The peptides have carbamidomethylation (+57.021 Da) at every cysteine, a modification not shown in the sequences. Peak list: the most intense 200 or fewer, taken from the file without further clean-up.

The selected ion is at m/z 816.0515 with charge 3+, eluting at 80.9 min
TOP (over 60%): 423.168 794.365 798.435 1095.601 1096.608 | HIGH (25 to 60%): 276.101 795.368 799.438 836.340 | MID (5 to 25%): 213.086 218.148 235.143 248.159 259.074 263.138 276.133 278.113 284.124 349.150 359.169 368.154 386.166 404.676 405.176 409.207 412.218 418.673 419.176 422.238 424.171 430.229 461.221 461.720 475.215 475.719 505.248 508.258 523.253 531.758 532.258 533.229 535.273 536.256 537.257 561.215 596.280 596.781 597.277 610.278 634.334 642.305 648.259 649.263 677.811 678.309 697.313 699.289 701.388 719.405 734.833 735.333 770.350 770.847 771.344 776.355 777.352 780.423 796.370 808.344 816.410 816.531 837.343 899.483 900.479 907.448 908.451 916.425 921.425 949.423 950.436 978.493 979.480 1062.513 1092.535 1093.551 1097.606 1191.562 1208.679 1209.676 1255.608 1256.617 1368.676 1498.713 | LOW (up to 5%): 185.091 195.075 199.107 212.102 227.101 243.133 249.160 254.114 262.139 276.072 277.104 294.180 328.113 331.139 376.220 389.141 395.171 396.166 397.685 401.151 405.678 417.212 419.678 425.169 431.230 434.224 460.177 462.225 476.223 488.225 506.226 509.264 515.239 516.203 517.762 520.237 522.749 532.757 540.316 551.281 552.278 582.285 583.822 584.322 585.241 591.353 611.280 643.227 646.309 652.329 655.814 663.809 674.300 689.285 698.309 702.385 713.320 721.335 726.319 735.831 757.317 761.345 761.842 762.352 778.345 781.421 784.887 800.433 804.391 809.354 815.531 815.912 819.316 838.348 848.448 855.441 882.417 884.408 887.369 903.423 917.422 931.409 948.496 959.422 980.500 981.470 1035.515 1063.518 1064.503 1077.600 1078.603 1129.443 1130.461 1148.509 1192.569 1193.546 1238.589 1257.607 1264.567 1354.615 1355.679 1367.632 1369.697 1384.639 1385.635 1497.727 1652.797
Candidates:
1. FQGHDNHILEYNALPSSNFDK 0.99
Mods: none
Precursor error: -0.9 ppm
Explained intensity: 42%
Neutral mass: 2445.133 Da
Assigned peaks: b4-NH3^2 227.10, y2 262.14, b2 276.13, b5-H2O^2 284.12, internal YNA 349.15, internal PSSN 386.17, y7^2 397.69, y3 409.21, b7^2 418.67, b7^2+i 419.18, b7^2+2i 419.68, b8^2 475.22, b8^2+i 475.72, b8^2+2i 476.22, y4-H2O 505.25, y4-NH3 506.23, internal LEYN 520.24, b9-H2O^2 522.75, y4 523.25, b9^2 531.76, b9^2+i 532.26, b9^2+2i 532.76, b5 585.24, b10^2 596.28, b10^2+i 596.78, b10^2+2i 597.28, y5 610.28, y5+i 611.28, internal PSSNFD 648.26, internal PSSNFD+i 649.26, b11^2 677.81, b11^2+i 678.31, y6 697.31, b6 699.29, b12-NH3^2 726.32, b12^2 734.83, b12^2+i 735.33, b12^2+2i 735.83, b13-H2O^2 761.35, b13-H2O^2+i 761.84, b13^2 770.35, b13^2+i 770.85, b13^2+2i 771.34, y7-H2O 776.36, y7-NH3 777.35, y7 794.37, y7+i 795.37, y7+2i 796.37, a7 808.34, a7+i 809.35, b7-NH3 819.32, b7 836.34, b7+i 837.34, b7+2i 838.35, y8 907.45, y8+i 908.45, a8 921.43, b8-H2O 931.41, b8 949.42, y9 978.49, b9 1062.51, b9+i 1063.52, y10 1092.54, b10 1191.56, b10+i 1192.57, y11 1255.61, y11+i 1256.62, b11 1354.62, y12-NH3 1367.63, y12 1384.64, y12+i 1385.64, y13 1497.73, b14 1652.80
Apparently also in the isolation window: YVLYGSSNIVTGETK (2+, m/z 815.92): y2 248.16, b2 263.14, b3 376.22, y4 434.22, y5 535.27, b8 884.41, y9 948.50

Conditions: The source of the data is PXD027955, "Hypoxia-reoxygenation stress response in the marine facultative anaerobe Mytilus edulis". The analysed material came from Mytilus edulis. The sample: material: digestive gland mitochondria; extract: phosphoprotein enrichment; treatment: hypoxia-reoxygenation (10 min anoxia, 15 min reoxygenation). Protease for the digest: trypsin. Instrument: Q Exactive.